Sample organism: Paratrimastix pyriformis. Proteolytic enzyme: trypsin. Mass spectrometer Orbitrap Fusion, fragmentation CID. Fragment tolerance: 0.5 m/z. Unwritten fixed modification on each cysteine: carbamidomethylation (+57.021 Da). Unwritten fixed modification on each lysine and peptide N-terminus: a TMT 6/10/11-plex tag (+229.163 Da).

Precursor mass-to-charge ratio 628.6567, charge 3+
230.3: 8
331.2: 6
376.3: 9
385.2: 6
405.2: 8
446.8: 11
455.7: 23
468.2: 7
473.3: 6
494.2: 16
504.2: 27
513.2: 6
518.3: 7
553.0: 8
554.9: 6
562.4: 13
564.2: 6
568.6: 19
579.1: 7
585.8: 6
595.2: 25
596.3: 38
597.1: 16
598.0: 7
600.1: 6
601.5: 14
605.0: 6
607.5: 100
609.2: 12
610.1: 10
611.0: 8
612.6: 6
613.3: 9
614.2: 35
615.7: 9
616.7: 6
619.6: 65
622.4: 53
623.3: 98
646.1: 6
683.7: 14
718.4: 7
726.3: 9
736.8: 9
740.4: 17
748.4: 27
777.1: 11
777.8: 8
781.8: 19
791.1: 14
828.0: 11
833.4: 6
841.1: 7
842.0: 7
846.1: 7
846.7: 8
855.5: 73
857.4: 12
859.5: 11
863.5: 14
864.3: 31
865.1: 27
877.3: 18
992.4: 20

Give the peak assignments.
331.2 b1, 405.2 y3, 446.8 b5++, 494.2 b2, 504.2 b6++, 518.3 y4, 595.2 a3, 619.6 y5, 623.3 b3, 683.7 b9++, 718.4 b4-H2O, 740.4 b10++, 748.4 y6, 791.1 b11++, 855.5 b12++, 877.3 y7, 992.4 y8

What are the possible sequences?
TYELRDEETLTER [confident]

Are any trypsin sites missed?
1: after R5.

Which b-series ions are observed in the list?
b1, b2, b3, b5, b6, b9, b10, b11 and b12.

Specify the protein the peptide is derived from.
Glia maturation factor beta (PAPYR_7412, A0ABQ8UG72), residues 119 to 131.